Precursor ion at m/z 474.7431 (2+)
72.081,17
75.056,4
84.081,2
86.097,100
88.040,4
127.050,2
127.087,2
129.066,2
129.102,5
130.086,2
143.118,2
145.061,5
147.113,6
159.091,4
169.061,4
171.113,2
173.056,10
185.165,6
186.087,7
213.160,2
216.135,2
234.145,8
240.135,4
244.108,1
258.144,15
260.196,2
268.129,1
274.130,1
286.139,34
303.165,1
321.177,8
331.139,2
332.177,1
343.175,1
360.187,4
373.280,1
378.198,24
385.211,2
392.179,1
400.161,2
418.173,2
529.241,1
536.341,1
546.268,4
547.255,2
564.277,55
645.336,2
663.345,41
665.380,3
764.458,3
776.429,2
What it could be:
- DGLVWGSSK - secure
Modified residues: none; Elemental formula: C42H65N11O14; Precursor mass error: +0.4 ppm; Bond coverage: 7 of 8; Protein: Elongation factor 1-beta (EEF1B2, P24534); Taxon: Homo sapiens; Residues whose order the peaks leave open: D1-G2
Ion assignments:
* 147.113 = y1
* 234.145 = y2
* 321.177 = y3
* 378.198 = y4
* 564.277 = y5
* 663.345 = y6
* 332.177 = y6 2+
* 776.429 = y7
* 173.056 = b2
* 286.139 = b3
* 385.211 = b4
* 129.102 = y1-H2O
* 130.086 = y1-NH3
* 216.135 = y2-H2O
* 303.165 = y3-H2O
* 360.187 = y4-H2O
* 546.268 = y5-H2O
* 547.255 = y5-NH3
* 274.130 = y5-NH3 2+
* 645.336 = y6-H2O
* 268.129 = b3-H2O
* 88.040 = a1
* 145.061 = a2
* 258.144 = a3
* 143.118 = internal GL-CO
* 171.113 = internal GL
* 185.165 = internal LV-CO
* 213.160 = internal LV
* 244.108 = internal WG
* 331.139 = internal WGS
* 343.175 = internal VWG
* 418.173 = internal WGSS
* 72.081 = immonium V
* 84.081 = immonium K-NH3
* 86.097 = immonium L/I
* 159.091 = immonium W

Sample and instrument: Organism(s): Homo sapiens. The experiment used HCD for fragmentation.